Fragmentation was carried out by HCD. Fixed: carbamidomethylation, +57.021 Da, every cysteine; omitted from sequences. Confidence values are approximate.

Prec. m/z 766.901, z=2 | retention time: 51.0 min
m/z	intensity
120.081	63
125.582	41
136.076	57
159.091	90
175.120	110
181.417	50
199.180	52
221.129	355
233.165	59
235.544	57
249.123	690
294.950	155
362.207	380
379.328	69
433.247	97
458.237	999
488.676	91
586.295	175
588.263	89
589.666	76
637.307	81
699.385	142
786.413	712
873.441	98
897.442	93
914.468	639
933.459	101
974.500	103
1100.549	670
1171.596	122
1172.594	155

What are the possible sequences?
TFLAWQSLQPADR (99%)

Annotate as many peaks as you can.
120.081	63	immonium F
125.582	41	unassigned
136.076	57	unassigned
159.091	90	immonium W
175.120	110	y1
181.417	50	unassigned
199.180	52	unassigned
221.129	355	a2
233.165	59	unassigned
235.544	57	unassigned
249.123	690	b2
294.950	155	unassigned
362.207	380	b3
379.328	69	unassigned
433.247	97	b4
458.237	999	y4
488.676	91	unassigned
586.295	175	y5
588.263	89	unassigned
589.666	76	unassigned
637.307	81	unassigned
699.385	142	y6
786.413	712	y7
873.441	98	unassigned
897.442	93	y8-17
914.468	639	y8
933.459	101	unassigned
974.500	103	unassigned
1100.549	670	y9
1171.596	122	y10
1172.594	155	b10